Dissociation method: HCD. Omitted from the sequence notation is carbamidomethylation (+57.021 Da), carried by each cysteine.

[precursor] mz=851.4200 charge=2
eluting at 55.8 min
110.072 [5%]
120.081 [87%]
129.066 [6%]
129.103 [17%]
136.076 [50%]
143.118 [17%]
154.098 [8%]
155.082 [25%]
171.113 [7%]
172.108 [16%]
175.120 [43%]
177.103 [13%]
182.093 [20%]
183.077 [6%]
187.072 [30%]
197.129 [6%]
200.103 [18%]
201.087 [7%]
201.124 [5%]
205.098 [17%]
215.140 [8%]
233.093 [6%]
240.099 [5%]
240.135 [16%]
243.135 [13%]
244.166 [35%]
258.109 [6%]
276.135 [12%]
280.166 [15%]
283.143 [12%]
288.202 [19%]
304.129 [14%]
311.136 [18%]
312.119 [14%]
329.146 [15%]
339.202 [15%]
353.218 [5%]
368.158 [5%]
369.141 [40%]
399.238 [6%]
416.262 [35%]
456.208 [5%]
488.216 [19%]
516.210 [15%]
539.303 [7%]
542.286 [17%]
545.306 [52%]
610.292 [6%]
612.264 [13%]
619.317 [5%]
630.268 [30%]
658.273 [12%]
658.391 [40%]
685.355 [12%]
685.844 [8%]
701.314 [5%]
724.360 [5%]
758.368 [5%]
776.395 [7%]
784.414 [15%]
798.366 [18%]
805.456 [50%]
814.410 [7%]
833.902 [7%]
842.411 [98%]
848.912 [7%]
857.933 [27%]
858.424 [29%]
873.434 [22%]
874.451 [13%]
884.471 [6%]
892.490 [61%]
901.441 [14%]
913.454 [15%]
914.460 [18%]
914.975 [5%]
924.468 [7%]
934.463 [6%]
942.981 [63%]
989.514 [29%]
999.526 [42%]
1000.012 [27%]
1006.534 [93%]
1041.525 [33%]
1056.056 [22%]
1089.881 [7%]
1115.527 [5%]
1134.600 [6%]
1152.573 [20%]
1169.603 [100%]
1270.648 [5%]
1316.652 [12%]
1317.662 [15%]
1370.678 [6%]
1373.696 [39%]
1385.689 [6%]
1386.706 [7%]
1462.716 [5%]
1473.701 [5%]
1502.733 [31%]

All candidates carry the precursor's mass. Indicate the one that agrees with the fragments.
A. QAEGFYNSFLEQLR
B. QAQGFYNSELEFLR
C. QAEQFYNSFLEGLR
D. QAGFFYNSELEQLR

Choose A, QAEGFYNSFLEQLR.

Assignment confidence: 0.99
Assignments: y9 at 1169.603 | p-H2O(2+) at 842.411 | y8 at 1006.534 | immonium F at 120.081 | y7 at 892.490 | y4 at 545.306 | y6 at 805.456 | immonium Y at 136.076 | y1 at 175.120 | y5 at 658.391 | b4-NH3 at 369.141 | y11 at 1373.696 | y3 at 416.262 | y12 at 1502.733 | EG internal at 187.072 | y8-NH3 at 989.514 | b2-H2O at 182.093 | y9-NH3 at 1152.573 | y2 at 288.202 | b3-H2O at 311.136 | b2 at 200.103 | GF internal at 205.098 | a2 at 172.108 | b3 at 329.146 | b5-NH3 at 516.210 | y10+i at 1317.662 | b3-NH3 at 312.119 | LE internal at 243.135 | GF-CO internal at 177.103 | y10 at 1316.652 | LE-CO internal at 215.140 | AE internal at 201.087 | EQ internal at 258.109 | y3-NH3 at 399.238 | b2-NH3 at 183.077 | b4-H2O at 368.158 | EQ-H2O internal at 240.099